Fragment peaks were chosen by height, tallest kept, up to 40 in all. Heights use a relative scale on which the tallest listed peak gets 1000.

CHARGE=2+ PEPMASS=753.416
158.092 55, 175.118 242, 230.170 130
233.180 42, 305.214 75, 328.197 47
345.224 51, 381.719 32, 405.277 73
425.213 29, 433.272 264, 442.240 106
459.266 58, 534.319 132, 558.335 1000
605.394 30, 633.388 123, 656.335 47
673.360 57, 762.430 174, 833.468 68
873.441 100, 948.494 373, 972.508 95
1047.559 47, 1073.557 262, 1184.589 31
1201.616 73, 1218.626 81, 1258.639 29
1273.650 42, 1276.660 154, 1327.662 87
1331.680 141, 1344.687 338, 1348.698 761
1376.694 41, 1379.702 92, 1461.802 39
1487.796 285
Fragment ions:
558.335	y5
948.494	b6
433.272	b1
1073.557	y10
175.118	y1
762.430	b4
534.319	b2
633.388	b3
442.240	y4-NH3
873.441	y8
972.508	y9
1218.626	b9
305.214	intact tag
405.277	a1
833.468	b5
459.266	y4
673.360	y6
158.092	y1-NH3
345.224	y3
328.197	y3-NH3
656.335	y6-NH3
1047.559	b7
605.394	a3
Candidate peptides: {"[TMTpro]-QTVEADVNGLR": "99%"}
Calculated mass: 1504.8170 Da
Explained intensity: 60%
Backbone bonds with an ion: 10 of 10
Observed mass: 1504.817 Da

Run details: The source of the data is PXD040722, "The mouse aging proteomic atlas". Derived from Mus musculus. The proteins had been digested by trypsin. The measurements were made on Orbitrap Fusion Lumos.